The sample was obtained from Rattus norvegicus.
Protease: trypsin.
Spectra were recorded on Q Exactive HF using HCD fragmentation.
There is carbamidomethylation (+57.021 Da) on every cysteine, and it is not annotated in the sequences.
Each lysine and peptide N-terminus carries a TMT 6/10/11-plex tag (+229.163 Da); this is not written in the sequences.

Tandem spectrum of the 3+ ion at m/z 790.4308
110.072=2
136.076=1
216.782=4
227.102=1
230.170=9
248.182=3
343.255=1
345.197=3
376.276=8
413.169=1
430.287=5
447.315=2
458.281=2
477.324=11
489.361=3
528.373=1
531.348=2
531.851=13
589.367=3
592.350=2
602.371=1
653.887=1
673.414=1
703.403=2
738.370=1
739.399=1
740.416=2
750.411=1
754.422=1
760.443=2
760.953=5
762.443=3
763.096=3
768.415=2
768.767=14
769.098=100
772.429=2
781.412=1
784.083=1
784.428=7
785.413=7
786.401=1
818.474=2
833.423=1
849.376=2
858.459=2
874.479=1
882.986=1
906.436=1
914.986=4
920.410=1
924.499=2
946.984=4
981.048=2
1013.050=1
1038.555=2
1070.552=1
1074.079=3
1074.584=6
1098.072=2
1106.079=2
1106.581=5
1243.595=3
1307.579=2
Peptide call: DIM(ox)EDTIEDKLDTK, probability 99%
PTMs: oxidation on M3 | Error: +2.3 ppm | Intensity explained: 65% | Protein match: Syntaxin-binding protein 1 (Stxbp1, P61765) | Residues: 484-497 | Neutral mass: 2368.271 Da | Order taken from the database: T6-I7, K10-L11
Annotated peaks: 769.098 = p-CH4SO³⁺, 531.851 = y5²⁺, 477.324 = y2, 230.170 = whole tag, 376.276 = y1, 784.428 = p-H2O³⁺, 760.953 = y9²⁺, 430.287 = a2, 946.984 = b12²⁺, 345.197 = b1, 1243.595 = b9-CH4SO, 589.367 = y6²⁺, 592.350 = y3, 1307.579 = b9, 849.376 = b5, 458.281 = b2, 981.048 = y13-CH4SO²⁺, 818.474 = y10²⁺, 1013.050 = y13²⁺, 882.986 = y11²⁺, 874.479 = y11-NH3²⁺, 653.887 = y7²⁺